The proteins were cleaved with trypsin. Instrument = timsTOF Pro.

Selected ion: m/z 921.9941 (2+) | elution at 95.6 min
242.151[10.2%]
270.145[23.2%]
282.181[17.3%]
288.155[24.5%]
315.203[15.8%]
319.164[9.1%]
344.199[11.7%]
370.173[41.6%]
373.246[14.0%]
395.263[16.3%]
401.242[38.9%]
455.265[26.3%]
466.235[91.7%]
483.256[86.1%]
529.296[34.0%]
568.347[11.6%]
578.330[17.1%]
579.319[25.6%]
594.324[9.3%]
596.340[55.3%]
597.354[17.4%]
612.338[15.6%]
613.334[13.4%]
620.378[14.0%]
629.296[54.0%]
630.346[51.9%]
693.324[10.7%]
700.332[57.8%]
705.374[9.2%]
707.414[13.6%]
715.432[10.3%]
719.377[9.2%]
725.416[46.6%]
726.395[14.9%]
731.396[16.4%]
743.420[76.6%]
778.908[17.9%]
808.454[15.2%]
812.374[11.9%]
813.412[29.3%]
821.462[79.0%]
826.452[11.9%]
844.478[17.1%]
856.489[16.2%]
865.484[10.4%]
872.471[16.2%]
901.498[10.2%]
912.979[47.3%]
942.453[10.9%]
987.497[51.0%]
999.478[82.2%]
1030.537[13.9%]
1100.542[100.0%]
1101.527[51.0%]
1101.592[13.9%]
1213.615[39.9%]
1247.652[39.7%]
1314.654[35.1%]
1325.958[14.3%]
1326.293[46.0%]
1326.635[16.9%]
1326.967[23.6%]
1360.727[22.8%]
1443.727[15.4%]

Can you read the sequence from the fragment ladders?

Converting the precursor at m/z 921.9941 (2+) to neutral mass gives 1841.974 Da.

y-ion series, C-terminus onward, starting at 19.018 (water plus a proton):
y(n) 319.164: +300.146 = residues not identified by this step
y(n) 466.235: +147.071 = F
y(n) 629.296: +163.061 = Y
y(n) 700.332: +71.036 = A
y(n) 813.412: +113.080 = L/I
y(n) 942.453: +129.041 = E
y(n) 999.478: +57.025 = G
y(n) 1100.542: +101.064 = T
y(n) 1213.615: +113.073 = L/I
y(n) 1314.654: +101.039 = T
Whole peptide (MH+) minus the last y ion: 528.33 = residues not identified by this step

Here is the b series, read from the N-terminus and starting from a proton (1.007):
b(n) 288.155: +287.148 = a gap, perhaps M + R
b(n) 401.242: +113.087 = L/I
b(n) 529.296: +128.054 = Q
b(n) 630.346: +101.050 = T
b(n) 743.420: +113.074 = L/I
b(n) 844.478: +101.058 = T
b(n) 901.498: +57.020 = G
b(n) 1030.537: +129.039 = E

Result: (287.148 Da)LQTLTGELAYF(300.146 Da), incomplete where a mass is shown. Leu and Ile weigh the same, so both are written L.

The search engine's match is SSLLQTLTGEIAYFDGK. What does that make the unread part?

The gap of 287.148 is SSL, calculated 287.148.
The gap of 300.146 is DGK, calculated 300.143.
The peptide's calculated mass is 1841.941 Da.

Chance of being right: 90%
Peak assignments:
242.151 → int LQ
270.145 → b3-H2O
288.155 → b3
319.164 → y3
373.246 → a4
401.242 → b4
466.235 → y4
529.296 → b5
612.338 → b6-H2O
629.296 → y5
630.346 → b6
700.332 → y6
715.432 → a7
725.416 → b7-H2O
726.395 → b7-NH3
743.420 → b7
813.412 → y7
826.452 → b8-H2O
844.478 → b8
901.498 → b9
912.979 → parent-H2O++
942.453 → y8
999.478 → y9
1030.537 → b10
1100.542 → y10
1213.615 → y11
1314.654 → y12
Apparently also in the isolation window: NSPAIIFIDELDSIAPK, 2+, precursor 922.00. Ions: y3 315.203, b4 370.173, b5 483.256, b6 596.340, b8 856.489, y8 872.471, y9 987.497, y11 1247.652